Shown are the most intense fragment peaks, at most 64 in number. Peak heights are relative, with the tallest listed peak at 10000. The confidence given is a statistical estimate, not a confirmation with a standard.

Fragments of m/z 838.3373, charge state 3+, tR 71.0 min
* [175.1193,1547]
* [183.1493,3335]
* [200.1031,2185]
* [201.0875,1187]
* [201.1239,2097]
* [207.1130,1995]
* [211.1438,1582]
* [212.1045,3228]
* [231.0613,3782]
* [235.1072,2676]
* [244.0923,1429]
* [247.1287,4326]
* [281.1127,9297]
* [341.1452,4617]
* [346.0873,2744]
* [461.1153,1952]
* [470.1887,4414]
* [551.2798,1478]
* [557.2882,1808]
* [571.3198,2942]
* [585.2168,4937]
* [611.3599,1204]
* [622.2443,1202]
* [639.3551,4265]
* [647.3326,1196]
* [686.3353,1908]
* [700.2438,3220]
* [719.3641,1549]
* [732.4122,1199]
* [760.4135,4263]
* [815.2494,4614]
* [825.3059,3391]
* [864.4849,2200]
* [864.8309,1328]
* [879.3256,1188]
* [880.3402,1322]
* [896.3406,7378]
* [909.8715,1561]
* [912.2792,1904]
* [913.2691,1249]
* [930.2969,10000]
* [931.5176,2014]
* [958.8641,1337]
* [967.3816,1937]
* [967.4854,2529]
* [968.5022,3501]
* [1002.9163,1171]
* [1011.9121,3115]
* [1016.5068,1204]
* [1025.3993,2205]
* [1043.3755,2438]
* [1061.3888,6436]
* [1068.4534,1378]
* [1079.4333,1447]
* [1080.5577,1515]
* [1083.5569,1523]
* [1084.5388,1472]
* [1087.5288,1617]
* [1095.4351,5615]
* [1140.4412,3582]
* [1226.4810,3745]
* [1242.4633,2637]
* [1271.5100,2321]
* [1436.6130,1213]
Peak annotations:
- y2, 247.1287
- y9, 1061.3888
- y11, 1271.5100
- b2, 235.1072
- b7, 825.3059
- b8, 896.3406
- b9, 967.3816
- b10, 1095.4351
- b11, 1242.4633
- y9-H2O, 1043.3755
- b8-NH3, 879.3256
- a2, 207.1130
- internal-PNE, 341.1452
- internal-DDD, 346.0873
- internal-DDDD, 461.1153
- internal-PNEE, 470.1887
- internal-PLPNE, 551.2798
- internal-PNEED, 585.2168
- internal-PNEEDD, 700.2438
Sequence: YAAEM(+15.99)NEAAQM(+15.99)PLPNEEDDDDL
Probability: 0.90
Modified residues: oxidation on M5 and oxidation on M11
Matched intensity: 37%
Backbone bonds with an ion: 8 of 21
From protein: GTP-binding nuclear protein (SMACR_04844, A0A8S8ZV73)
Position in protein: 192-213
Organism: Sordaria macrospora

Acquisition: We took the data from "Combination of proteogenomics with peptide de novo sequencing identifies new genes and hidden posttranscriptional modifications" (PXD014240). Sample origin: Sordaria macrospora. Sample conditions: strain: R19027 (wild type); genotype: wild type; genome: PRJNA391581; material: mycelium; time: 7 days; medium: BMM liquid medium; method: trypsin digestion, pH 8. Proteins were proteolysed with trypsin.